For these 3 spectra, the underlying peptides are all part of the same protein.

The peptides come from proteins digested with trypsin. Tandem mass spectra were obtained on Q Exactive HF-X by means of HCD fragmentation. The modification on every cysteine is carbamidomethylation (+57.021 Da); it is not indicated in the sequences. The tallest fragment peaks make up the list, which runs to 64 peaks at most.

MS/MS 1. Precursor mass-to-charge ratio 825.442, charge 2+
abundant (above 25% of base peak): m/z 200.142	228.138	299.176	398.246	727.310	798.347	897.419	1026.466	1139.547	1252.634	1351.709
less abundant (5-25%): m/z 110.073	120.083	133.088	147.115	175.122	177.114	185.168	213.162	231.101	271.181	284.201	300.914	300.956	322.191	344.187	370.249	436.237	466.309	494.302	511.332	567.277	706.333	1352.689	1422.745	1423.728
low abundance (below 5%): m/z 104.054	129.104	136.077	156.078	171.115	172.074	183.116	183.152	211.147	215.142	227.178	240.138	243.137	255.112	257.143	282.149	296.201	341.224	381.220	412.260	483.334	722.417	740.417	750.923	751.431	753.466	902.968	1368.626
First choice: NLAVIIEVACMNFR [very high, 99%]
Labelled peaks:
* 175.122 = y1
* 322.191 = y2
* 436.237 = y3
* 567.277 = y4
* 727.310 = y5
* 798.347 = y6
* 897.419 = y7
* 1026.466 = y8
* 1139.547 = y9
* 1252.634 = y10
* 1351.709 = y11
* 1422.745 = y12
* 228.138 = b2
* 299.176 = b3
* 398.246 = b4
* 511.332 = b5
* 753.466 = b7
* 282.149 = b3-NH3
* 381.220 = b4-NH3
* 494.302 = b5-NH3
* 200.142 = a2
* 271.181 = a3
* 370.249 = a4
* 483.334 = a5
* 171.115 = internal-AV
* 185.168 = internal-VI-CO
* 213.162 = internal-VI
* 215.142 = internal-IE-CO
* 227.178 = internal-II
* 243.137 = internal-IE
* 284.201 = internal-LAV
* 104.054 = imm M
* 120.083 = imm F

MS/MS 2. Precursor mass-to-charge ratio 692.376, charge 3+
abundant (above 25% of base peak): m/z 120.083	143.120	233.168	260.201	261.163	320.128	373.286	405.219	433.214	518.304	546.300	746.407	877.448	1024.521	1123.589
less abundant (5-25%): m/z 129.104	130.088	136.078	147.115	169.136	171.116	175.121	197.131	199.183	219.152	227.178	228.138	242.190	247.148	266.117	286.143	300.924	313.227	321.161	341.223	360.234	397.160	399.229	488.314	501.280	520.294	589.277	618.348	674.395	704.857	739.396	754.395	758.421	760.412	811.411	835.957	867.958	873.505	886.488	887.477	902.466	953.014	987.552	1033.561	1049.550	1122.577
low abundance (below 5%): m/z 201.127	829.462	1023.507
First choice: GLGIINVM[Oxidation]DLFGAGSVRPDK [high, 90%]
Labelled peaks:
* 147.115 = y1
* 758.421 = y7
* 829.462 = y8
* 886.488 = y9
* 1033.561 = y10
* 704.857 = y13^2
* 754.395 = y14^2
* 811.411 = y15^2
* 867.958 = y16^2
* 953.014 = y18^2
* 171.116 = b2
* 228.138 = b3
* 341.223 = b4
* 129.104 = y1-H2O
* 130.088 = y1-NH3
* 835.957 = y16-CH4SO^2
* 143.120 = a2
* 313.227 = a4
* 433.214 = internal-DLFG
* 120.083 = imm F

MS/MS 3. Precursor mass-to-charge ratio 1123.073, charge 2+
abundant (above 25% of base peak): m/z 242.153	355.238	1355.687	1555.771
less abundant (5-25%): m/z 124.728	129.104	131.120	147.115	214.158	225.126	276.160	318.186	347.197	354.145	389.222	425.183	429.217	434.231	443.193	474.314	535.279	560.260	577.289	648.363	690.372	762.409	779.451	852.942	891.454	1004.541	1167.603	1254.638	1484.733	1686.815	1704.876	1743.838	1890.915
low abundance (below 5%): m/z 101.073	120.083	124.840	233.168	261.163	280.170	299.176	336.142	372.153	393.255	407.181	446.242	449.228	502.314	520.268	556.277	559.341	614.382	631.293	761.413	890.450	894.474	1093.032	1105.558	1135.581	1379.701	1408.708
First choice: IQLFGMAETSYLENLTSAEK [very high, 99%]
Labelled peaks:
* 147.115 = y1
* 276.160 = y2
* 347.197 = y3
* 434.231 = y4
* 535.279 = y5
* 648.363 = y6
* 762.409 = y7
* 891.454 = y8
* 1004.541 = y9
* 1167.603 = y10
* 1254.638 = y11
* 1355.687 = y12
* 1484.733 = y13
* 1555.771 = y14
* 1686.815 = y15
* 1743.838 = y16
* 1890.915 = y17
* 242.153 = b2
* 355.238 = b3
* 502.314 = b4
* 690.372 = b6
* 761.413 = b7
* 890.450 = b8
* 129.104 = y1-H2O
* 225.126 = b2-NH3
* 214.158 = a2
* 474.314 = a4
* 233.168 = internal-LF-CO
* 261.163 = internal-LF
* 318.186 = internal-LFG
* 336.142 = internal-FGM
* 389.222 = internal-QLF
* 407.181 = internal-FGMA
* 446.242 = internal-QLFG
* 449.228 = internal-LFGM
* 101.073 = imm Q
* 120.083 = imm F

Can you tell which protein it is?
HPr kinase/phosphorylase (hprK, A0A2X0QPX5, Brochothrix thermosphacta).

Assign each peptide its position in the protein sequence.
IQLFGMAETSYLENLTSAEK (54-73), GLGIINVMDLFGAGSVRPDK (207-226), NLAVIIEVACMNFR (272-285).

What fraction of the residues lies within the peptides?
Sequence coverage is 17% (54 of 312 residues).